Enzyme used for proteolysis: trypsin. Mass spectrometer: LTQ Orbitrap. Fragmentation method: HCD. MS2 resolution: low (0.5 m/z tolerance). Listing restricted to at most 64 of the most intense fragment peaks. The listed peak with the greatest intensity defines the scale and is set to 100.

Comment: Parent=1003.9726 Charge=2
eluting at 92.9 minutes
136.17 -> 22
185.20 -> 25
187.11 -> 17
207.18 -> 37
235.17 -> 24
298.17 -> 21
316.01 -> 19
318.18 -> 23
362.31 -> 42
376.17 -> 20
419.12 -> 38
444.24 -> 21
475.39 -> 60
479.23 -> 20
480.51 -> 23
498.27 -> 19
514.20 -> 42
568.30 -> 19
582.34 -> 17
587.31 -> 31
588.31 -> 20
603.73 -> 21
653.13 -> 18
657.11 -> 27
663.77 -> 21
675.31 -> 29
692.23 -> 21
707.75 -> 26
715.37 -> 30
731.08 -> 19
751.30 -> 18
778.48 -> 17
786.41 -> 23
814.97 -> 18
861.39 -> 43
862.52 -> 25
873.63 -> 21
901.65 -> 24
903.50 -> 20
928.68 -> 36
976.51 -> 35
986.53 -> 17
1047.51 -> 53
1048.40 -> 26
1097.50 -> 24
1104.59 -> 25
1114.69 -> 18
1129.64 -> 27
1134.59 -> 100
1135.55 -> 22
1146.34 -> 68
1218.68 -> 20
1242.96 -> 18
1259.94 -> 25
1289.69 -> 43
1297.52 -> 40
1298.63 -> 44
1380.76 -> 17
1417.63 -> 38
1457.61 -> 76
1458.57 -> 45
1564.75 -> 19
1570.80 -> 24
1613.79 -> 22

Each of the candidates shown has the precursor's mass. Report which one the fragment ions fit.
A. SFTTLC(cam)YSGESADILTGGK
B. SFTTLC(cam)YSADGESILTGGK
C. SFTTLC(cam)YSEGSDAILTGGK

B - SFTTLC(cam)YSADGESILTGGK. A count of matched b and y ions gives 12 for A, 14 for B and 12 for C.

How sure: high
Annotated peaks:
362.31  y4+
475.39  y5+
675.31  y7+
861.39  y9+
976.51  y10+
1047.51  y11+
1134.59  y12+
1297.52  y13+
1457.61  y14+
1570.80  y15+
235.17  b2+
1146.34  b10+
187.11  y2-NH3+
318.18  b3-H2O+
419.12  b4-H2O+
692.23  b6-H2O+
207.18  a2+
136.17  Imm-Y
862.52  y9+ 13C
1048.40  y11+ 13C
1135.55  y12+ 13C
1458.57  y14+ 13C